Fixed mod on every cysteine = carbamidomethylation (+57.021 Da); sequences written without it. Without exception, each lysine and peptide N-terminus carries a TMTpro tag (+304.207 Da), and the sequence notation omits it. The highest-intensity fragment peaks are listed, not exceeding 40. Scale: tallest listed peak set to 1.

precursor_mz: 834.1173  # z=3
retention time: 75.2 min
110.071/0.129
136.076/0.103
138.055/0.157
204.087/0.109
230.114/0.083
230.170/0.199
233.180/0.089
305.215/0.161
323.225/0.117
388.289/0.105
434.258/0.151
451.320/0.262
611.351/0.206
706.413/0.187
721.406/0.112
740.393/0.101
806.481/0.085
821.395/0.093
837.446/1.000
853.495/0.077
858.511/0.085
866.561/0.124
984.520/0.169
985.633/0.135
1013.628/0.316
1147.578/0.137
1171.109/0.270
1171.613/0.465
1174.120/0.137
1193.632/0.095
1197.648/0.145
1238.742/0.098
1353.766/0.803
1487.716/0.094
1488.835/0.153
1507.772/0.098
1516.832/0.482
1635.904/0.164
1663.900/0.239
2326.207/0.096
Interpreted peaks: y1 (451.32) | y2 (611.35) | y3 (740.39) | y4 (837.45) | y5 (984.52) | y6 (1147.58) | y9 (1487.72) | b1 (434.26) | b2 (866.56) | b3 (1013.63) | b5 (1238.74) | b6 (1353.77) | b7 (1516.83) | b8 (1663.90) | a3 (985.63) | a7 (1488.84) | a8 (1635.90) | imm Y (136.08) | tag ion (305.22)
Best match: EKFPQDYFPECK
Probability correct: 99%
PTMs: only the fixed ones
Precursor mass error: +0.4 ppm
Intensity explained: 63%
Cleavages seen: 10 of 11
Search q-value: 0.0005
Taxon: Rattus norvegicus
Order not fixed by the main ion series: P4-Q5

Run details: The sample is from Rattus norvegicus. Conditions of this sample: material: hippocampus; time: young adult (8 weeks old at start); tmt mix: ethanol gavage and water gavage rats; fraction: 4. The digestion used trypsin. Spectrometer: Q Exactive HF.